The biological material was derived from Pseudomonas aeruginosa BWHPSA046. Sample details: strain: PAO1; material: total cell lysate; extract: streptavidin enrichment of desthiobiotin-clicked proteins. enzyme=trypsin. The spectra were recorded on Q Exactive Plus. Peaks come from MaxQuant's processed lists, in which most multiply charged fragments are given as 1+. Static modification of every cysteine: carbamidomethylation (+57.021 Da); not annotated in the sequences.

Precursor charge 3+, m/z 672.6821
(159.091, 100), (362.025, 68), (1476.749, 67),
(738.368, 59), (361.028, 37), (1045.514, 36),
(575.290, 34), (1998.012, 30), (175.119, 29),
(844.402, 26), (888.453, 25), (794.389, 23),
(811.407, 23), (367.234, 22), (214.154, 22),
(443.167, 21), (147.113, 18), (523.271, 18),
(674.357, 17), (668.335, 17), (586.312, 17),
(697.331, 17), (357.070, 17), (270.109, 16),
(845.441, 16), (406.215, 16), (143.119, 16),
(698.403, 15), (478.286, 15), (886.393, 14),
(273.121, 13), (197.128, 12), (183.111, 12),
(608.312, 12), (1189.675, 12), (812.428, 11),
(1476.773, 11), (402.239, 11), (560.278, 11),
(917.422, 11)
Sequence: QLGLEPYGISFHVGSQQR
Posterior probability: 90%
Elemental formula: C90H138N26O27
Mass error: +1.0 ppm
Share of listed intensity explained: 29%
Cleavages seen: 7 of 17
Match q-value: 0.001
Peak assignments: y13(2+) at 738.368, y9 at 1045.514, y5 at 575.290, y1 at 175.119, y7-NH3 at 794.389, y7 at 811.407, a2 at 214.154, y6 at 674.357, y7(2+) at 406.215, int. GSQ at 273.121, y11(2+) at 608.312